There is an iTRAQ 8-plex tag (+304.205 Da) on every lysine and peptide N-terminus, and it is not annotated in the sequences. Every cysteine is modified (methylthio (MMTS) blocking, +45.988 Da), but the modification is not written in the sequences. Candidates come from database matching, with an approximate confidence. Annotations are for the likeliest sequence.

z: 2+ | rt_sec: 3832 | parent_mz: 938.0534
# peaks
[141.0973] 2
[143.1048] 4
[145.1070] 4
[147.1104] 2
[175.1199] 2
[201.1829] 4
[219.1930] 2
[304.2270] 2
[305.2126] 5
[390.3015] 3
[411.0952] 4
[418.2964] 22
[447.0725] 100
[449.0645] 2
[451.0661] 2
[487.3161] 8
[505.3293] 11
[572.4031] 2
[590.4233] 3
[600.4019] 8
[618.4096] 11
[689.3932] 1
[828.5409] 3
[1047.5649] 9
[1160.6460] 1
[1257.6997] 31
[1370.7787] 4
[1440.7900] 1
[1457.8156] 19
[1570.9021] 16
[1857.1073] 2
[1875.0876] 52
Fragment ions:
m/z 175.1199: y1
m/z 689.3932: y6
m/z 1047.5649: y9
m/z 1160.6460: y10
m/z 1257.6997: y11
m/z 1370.7787: y12
m/z 1457.8156: y13
m/z 418.2964: b1
m/z 505.3293: b2
m/z 618.4096: b3
m/z 828.5409: b5
m/z 1440.7900: y13-NH3
m/z 487.3161: b2-H2O
m/z 600.4019: b3-H2O
m/z 1570.9021: b12-NH3
m/z 390.3015: a1
m/z 590.4233: a3
m/z 305.2126: intact tag
ID: ISLPLPNFSSLNLR - 99%
Mods: only the fixed ones
Chemical formula: C79[13C]7H143N22[15N]O23
Calculated mass: 1874.0932 Da
Intensity explained: 47%
Bond coverage: 7 of 13
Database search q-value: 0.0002
Order not shown by the fragments: P6-F8, S9-L13

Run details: The sample was obtained from Homo sapiens. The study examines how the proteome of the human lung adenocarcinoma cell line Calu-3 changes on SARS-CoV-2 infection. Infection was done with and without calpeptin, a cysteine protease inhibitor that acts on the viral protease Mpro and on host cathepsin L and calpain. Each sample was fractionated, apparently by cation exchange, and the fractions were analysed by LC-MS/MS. Conditions of this sample: strain: Calu-3; material: cells. The protease here was trypsin. Acquired on TripleTOF 5600.